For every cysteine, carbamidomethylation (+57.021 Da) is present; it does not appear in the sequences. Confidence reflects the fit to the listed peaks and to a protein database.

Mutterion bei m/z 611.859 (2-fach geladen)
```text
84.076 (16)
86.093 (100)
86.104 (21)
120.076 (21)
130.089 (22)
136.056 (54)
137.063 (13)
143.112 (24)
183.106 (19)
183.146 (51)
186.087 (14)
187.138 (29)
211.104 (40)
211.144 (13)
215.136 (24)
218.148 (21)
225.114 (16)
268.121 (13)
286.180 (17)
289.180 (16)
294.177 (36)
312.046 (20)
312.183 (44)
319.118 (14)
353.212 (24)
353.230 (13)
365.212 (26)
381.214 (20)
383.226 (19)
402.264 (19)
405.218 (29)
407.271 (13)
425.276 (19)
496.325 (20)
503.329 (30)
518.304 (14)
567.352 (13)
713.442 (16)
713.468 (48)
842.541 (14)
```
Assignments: 218.148 = y2 +AK, 289.180 = y3 +A, 402.264 = y4 +L, 713.468 = y7 +PIT, 211.104 = b2 +[-17.0265]-QV, 381.214 = b4 +GL, 353.212 = a4, 86.093 = immonium L/I
Candidates, best first:
1) [-17.0265]-QVGLEPITLAAK [0.90]
Chemical formula: C56H95N13O17
Share of listed intensity explained: 29%
Backbone bonds with an ion: 6 of 11
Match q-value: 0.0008
Protein's organism: Klebsiella pneumoniae
Measured neutral mass: 1221.703 Da
Order taken from the database: Q1-V2, G3-L4, P6-T8, A11-K12

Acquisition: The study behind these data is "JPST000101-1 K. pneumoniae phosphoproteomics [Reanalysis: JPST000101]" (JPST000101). The sample was taken from Klebsiella pneumoniae. The sample: extract: phosphopeptide enrichment. Proteolytic enzyme: trypsin. Measured on TripleTOF 5600.